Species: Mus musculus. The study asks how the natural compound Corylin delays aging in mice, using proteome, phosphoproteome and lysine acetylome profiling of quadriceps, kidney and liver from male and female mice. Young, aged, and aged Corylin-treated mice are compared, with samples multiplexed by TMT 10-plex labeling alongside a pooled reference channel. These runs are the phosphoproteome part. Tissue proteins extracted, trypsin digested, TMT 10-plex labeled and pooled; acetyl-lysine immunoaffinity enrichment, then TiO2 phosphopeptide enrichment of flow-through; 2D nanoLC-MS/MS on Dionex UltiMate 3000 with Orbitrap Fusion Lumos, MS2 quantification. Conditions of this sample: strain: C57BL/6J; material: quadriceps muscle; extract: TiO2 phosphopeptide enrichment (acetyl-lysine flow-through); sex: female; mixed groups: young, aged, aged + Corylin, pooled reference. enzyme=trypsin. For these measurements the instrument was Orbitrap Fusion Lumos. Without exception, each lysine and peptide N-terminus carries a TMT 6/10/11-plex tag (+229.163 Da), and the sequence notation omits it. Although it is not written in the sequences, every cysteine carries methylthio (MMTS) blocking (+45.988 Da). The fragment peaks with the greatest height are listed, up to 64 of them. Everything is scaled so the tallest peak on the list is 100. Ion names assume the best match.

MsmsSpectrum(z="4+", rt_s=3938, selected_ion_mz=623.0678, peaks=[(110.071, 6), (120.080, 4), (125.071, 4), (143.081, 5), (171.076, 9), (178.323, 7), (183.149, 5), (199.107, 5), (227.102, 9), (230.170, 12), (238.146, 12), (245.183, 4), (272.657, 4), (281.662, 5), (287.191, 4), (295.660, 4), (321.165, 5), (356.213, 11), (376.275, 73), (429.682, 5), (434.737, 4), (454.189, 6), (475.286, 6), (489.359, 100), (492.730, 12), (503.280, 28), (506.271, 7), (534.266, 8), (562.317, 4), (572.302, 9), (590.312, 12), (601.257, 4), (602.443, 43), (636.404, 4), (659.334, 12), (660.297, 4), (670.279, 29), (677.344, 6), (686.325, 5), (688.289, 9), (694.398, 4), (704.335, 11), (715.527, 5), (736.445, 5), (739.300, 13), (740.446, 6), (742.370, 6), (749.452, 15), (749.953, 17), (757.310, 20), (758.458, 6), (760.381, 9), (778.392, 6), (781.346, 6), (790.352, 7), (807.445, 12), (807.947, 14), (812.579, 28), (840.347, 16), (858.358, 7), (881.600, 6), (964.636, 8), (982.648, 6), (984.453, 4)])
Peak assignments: 376.275 (y1) | 489.359 (y2) | 245.183 (y2++) | 602.443 (y3) | 715.527 (y4) | 812.579 (y5) | 694.398 (y10++) | 807.445 (y12++) | 287.191 (b1) | 454.189 (b2) | 601.257 (b3) | 688.289 (b4) | 881.600 (y6-H3PO4) | 982.648 (y7-H3PO4) | 758.458 (y12-H3PO4++) | 356.213 (b2-H3PO4) | 503.280 (b3-H3PO4) | 590.312 (b4-H3PO4) | 670.279 (b4-H2O) | 677.344 (b5-H3PO4) | 757.310 (b5-H2O) | 778.392 (b6-H3PO4) | 858.358 (b6-H2O) | 790.352 (b13-H3PO4++) | 660.297 (a4) | 199.107 (internal TP) | 227.102 (internal PE) | 534.266 (internal PELGH) | 110.071 (imm(H)) | 120.080 (imm(F)) | 230.170 (tag ion) | 807.947 (y12++ 13C)
Likeliest peptide: GS[Phospho]FSSTPELGHTS[Phospho]PLLLK
Est. probability: 95%
Modified residues: phosphorylation on S2 and phosphorylation on S13; Intensity explained: 67%; Organism: Mus musculus; Neutral mass: 2488.242 Da; Order not shown by the fragments: S5-T6, P7-E8, L9-S13